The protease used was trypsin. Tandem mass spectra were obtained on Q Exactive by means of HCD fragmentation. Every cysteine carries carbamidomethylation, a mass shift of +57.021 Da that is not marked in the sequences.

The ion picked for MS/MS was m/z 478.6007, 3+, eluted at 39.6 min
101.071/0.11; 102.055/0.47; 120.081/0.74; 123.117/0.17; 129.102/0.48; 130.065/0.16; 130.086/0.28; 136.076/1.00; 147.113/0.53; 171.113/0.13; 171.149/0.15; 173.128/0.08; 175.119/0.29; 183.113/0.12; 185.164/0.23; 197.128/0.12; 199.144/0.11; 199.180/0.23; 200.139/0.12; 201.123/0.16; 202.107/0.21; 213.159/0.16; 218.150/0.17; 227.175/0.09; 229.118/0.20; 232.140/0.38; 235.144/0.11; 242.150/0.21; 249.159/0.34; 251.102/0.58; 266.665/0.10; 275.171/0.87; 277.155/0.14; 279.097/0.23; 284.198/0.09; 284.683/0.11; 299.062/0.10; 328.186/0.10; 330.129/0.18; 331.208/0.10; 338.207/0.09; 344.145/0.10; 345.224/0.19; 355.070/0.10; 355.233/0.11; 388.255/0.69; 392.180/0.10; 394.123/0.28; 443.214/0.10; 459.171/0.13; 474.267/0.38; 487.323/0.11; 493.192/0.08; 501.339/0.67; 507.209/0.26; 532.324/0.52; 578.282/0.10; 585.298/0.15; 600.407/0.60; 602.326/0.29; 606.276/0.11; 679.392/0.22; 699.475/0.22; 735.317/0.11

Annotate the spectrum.
immonium E = 102.055 | y_1-H2O = 129.102 | y_1-NH3 = 130.086 | immonium Y = 136.076 | y_1 = 147.113 | y_2-H2O = 200.139 | y_2-NH3 = 201.123 | y_2 = 218.150 | int. IGA = 242.150 | a_2 = 249.159 | y_3 = 275.171 | b_2 = 277.155 | int. LIG = 284.198 | int. VEV = 328.186 | int. DDV = 330.129 | int. DVE = 344.145 | int. LIGA = 355.233 | y_4 = 388.255 | b_3 = 392.180 | int. YDD = 394.123 | int. DVEV = 443.214 | int. DDVE = 459.171 | int. YDDV = 493.192 | y_5 = 501.339 | b_4 = 507.209 | a_5 = 578.282 | y_6 = 600.407 | b_5 = 606.276 | y_7 = 699.475 | b_6 = 735.317

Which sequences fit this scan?
LYDDVEVVLIGAK - 99%

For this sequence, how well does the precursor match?
From the calculated m/z, 478.6011, an error of -0.7 ppm follows.

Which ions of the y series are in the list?
y1, y2, y3, y4, y5, y6 and y7.

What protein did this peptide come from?
Fatty acid/phospholipid synthesis protein PlsX (plsX1, B5Y749, Coprothermobacter proteolyticus), residues 52 to 64.

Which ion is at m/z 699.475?
You are looking at y_7 at m/z 699.475, which corresponds to the last 7 residues (VVLIGAK), charge 1+.